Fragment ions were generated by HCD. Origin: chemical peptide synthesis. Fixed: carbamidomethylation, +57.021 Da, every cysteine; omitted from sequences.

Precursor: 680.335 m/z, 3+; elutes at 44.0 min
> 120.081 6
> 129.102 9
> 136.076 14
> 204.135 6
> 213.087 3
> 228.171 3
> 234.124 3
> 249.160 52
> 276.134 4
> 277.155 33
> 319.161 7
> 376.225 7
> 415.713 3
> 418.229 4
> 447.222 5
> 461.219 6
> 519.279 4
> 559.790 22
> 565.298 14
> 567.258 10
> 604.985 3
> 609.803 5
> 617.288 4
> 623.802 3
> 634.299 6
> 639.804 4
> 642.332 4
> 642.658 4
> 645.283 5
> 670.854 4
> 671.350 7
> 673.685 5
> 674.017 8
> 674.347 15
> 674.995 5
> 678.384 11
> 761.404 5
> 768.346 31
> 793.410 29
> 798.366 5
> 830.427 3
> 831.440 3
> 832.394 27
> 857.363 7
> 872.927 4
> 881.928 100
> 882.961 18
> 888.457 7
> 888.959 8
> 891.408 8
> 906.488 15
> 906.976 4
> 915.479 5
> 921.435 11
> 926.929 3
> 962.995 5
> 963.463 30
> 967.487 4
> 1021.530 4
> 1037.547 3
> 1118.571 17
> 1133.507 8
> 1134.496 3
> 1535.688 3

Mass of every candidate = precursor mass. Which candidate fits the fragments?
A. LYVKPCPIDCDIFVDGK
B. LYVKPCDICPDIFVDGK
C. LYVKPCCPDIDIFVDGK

C
Matches among the b and y ions: 16 for A, 16 for B and 24 for C.

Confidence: 99%
Marked peaks:
ion	m/z
immonium F	120.081
y1-H2O	129.102
immonium Y	136.076
y2	204.135
int PD	213.087
int VK	228.171
a2	249.160
b2	277.155
y3	319.161
b3	376.225
y4	418.229
b7^2	461.219
y10^2	559.790
y5	565.298
b9^2	567.258
b10^2	623.802
y11^2	639.804
y6	678.384
b6	761.404
y13^2	768.346
y7	793.410
y14^2	832.394
y15-H2O^2	872.927
y15^2	881.928
y8	906.488
b7	921.435
y16^2	963.463
y9	1021.530
y10	1118.571
b9	1133.507
y13	1535.688